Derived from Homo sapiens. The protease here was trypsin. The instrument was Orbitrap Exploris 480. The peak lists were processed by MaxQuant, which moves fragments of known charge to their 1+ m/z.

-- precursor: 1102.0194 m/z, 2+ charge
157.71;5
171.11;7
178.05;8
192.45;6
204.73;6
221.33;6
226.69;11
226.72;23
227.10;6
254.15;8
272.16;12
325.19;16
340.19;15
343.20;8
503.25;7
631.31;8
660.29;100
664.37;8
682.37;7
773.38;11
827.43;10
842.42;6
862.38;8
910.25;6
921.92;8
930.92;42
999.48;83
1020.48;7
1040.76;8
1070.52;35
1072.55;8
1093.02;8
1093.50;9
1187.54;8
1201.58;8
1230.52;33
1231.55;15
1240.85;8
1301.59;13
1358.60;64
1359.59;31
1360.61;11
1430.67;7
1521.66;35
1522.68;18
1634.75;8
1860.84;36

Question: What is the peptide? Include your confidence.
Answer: VATAPELYGAC(cam)APELPGESDR
Confidence: near certain
Lower-ranked matches: none

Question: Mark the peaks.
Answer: 660.29 = y_6, 999.48 = y_9, 1358.60 = y_13, 930.92 = y_17(2+), 1860.84 = y_17, 1070.52 = y_10, 1521.66 = y_14, 1230.52 = y_11, 325.19 = b_4-H2O, 340.19 = PEL internal, 1301.59 = y_12, 272.16 = b_3, 773.38 = y_7, 827.43 = b_8-H2O, 1093.50 = precursor-NH3(2+), 664.37 = b_7-H2O, 343.20 = b_4, 631.31 = PELYGA internal, 921.92 = y_17-H2O(2+), 1093.02 = precursor-H2O(2+), 254.15 = b_3-H2O, 1634.75 = y_15, 682.37 = b_7, 171.11 = b_2, 1430.67 = b_14, 503.25 = PELY internal, 227.10 = PE internal

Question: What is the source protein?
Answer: RB1-inducible coiled-coil protein 1 (RB1CC1, Q8TDY2), residues 1403 to 1423.

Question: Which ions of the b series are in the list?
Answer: b2, b3, b4, b7 and b14.